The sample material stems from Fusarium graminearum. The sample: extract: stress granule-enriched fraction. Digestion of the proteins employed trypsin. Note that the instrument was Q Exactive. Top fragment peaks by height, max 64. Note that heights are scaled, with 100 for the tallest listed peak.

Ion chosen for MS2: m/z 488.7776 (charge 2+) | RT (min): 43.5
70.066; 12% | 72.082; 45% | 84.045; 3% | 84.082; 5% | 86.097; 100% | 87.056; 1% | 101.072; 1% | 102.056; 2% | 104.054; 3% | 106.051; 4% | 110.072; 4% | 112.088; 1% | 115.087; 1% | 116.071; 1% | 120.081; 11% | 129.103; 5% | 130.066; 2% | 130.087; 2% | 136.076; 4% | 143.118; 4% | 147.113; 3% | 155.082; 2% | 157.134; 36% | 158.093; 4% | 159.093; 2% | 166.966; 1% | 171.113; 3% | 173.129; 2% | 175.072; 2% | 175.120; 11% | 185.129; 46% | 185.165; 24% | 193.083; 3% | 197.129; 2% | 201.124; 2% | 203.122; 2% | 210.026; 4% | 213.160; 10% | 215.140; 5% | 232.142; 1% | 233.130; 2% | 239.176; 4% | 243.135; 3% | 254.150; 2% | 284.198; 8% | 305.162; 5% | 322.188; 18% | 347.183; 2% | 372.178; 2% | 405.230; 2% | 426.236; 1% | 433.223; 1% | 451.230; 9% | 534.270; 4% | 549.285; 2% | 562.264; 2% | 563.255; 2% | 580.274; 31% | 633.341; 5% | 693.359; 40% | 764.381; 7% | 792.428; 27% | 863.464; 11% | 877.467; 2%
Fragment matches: y1 +R at 175.120 | y2 +F at 322.188 | y3 +E at 451.230 | y4 +E at 580.274 | y5 +I at 693.359 | y5^2+ at 347.183 | y6 +V at 792.428 | y7 +A at 863.464 | b2 +LA at 185.129 | b3 +V at 284.198 | y1-NH3 at 158.093 | y2-NH3 at 305.162 | y3-H2O at 433.223 | y4-H2O at 562.264 | a2 at 157.134 | int AV-CO at 143.118 | int AV at 171.113 | int VI-CO at 185.165 | int VI at 213.160 | int IE-CO at 215.140 | int IE at 243.135 | int IEE at 372.178 | immonium V at 72.082 | immonium E-H2O at 84.045 | immonium L/I at 86.097 | immonium E at 102.056 | immonium R-NH3 at 112.088 | immonium F at 120.081
ID: LAVIEEFR, 0.99
Modifications: none; Theoretical neutral mass: 975.5389 Da; Cleavages seen: 7 of 7; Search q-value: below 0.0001; From protein: Uncharacterized protein (FUG_LOCUS355980, A0A2H3G4A4); Residues: 171-178; Organism: Gibberella zeae; Precursor neutral mass: 975.541 Da